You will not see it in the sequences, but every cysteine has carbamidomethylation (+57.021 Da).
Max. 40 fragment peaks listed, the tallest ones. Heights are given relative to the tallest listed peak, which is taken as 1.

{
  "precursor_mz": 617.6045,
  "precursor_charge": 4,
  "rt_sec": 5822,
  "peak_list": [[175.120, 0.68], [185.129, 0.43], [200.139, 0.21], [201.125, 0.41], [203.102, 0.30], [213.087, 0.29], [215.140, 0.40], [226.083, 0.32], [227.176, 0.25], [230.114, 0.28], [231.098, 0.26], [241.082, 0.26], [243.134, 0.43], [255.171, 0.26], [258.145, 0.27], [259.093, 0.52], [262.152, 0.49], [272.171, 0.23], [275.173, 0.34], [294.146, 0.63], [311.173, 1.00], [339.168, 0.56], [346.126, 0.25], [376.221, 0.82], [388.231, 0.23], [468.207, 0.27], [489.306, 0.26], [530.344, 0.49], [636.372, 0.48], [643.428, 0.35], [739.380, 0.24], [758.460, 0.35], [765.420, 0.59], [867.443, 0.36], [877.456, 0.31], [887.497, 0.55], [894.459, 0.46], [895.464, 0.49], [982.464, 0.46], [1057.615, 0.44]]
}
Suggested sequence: AITEDLGLKLENIGIEDLGVAKR
Probability correct: 0.90
Chemical formula: C108H187N29O36
Calculated monoisotopic mass: 2466.3694 Da
Precursor error: +7.9 ppm
Explained intensity: 22%
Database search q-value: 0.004
Species: Kuenenia stuttgartiensis
Precursor neutral mass: 2466.389 Da
Ion assignments: y1 (175.120), y8 (887.497), y5 (530.344), y10 (1057.615), b2 (185.129), y6 (643.428), y7 (758.460), int TED (346.126)

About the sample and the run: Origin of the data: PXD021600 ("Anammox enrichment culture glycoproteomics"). The study's record names Candidatus Kuenenia stuttgartensis and Candidatus Brocadia sapporoensis. Digestion protease: trypsin. Fragment spectra were generated by HCD and measured on Q Exactive.